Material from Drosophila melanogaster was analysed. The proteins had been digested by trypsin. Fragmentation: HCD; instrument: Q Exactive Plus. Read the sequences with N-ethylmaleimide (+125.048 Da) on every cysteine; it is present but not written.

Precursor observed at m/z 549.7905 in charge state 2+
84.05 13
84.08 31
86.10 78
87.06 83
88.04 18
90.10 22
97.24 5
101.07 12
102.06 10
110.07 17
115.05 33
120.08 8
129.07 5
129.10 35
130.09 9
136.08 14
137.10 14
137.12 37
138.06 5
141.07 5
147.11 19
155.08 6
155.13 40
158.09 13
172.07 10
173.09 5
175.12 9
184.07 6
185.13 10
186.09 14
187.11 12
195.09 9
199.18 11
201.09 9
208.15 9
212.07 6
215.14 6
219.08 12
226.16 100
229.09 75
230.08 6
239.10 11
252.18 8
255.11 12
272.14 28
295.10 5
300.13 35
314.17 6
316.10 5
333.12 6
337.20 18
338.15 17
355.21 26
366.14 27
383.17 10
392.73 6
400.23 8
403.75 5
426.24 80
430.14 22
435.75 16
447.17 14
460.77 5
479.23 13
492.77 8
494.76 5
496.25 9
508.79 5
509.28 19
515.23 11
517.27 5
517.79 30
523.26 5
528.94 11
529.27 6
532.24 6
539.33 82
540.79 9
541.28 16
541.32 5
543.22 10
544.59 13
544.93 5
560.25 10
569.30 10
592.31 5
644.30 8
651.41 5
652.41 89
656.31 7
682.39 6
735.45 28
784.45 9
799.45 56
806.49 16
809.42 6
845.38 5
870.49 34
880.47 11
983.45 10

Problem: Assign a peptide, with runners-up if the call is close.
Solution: GGNAM(+15.99)IIAEAK(+8.01)
Confidence in the match: 99%
Other contenders: none

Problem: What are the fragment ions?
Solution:
| m/z | ion |
|---|---|
| 155.13 | y1 |
| 226.16 | y2 |
| 355.21 | y3 |
| 426.24 | y4 |
| 539.33 | y5 |
| 652.41 | y6 |
| 799.45 | y7 |
| 400.23 | y7++ |
| 870.49 | y8 |
| 435.75 | y8++ |
| 492.77 | y9++ |
| 115.05 | b2 |
| 229.09 | b3 |
| 300.13 | b4 |
| 447.17 | b5 |
| 560.25 | b6 |
| 137.12 | y1-H2O |
| 208.15 | y2-H2O |
| 337.20 | y3-H2O |
| 735.45 | y7-CH4SO |
| 806.49 | y8-CH4SO |
| 403.75 | y8-CH4SO++ |
| 460.77 | y9-CH4SO++ |
| 212.07 | b3-NH3 |
| 383.17 | b5-CH4SO |
| 430.14 | b5-NH3 |
| 496.25 | b6-CH4SO |
| 543.22 | b6-NH3 |
| 656.31 | b7-NH3 |
| 87.06 | a2 |
| 272.14 | a4 |
| 517.79 | precursor-CH4SO++ |
| 540.79 | precursor-H2O++ |
| 541.28 | precursor-NH3++ |
| 158.09 | int(NA-CO) |
| 172.07 | int(GN) |
| 173.09 | int(AE-CO) |
| 185.13 | int(IA) |
| 186.09 | int(NA) |
| 201.09 | int(AE) |
| 219.08 | int(AM(+15.99)) |
| 314.17 | int(IAE) |
| 333.12 | int(NAM(+15.99)) |
| 84.05 | imm. E-H2O |
| 86.10 | imm. L/I |
| 102.06 | imm. E |

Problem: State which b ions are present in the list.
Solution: b2, b3, b4, b5 and b6.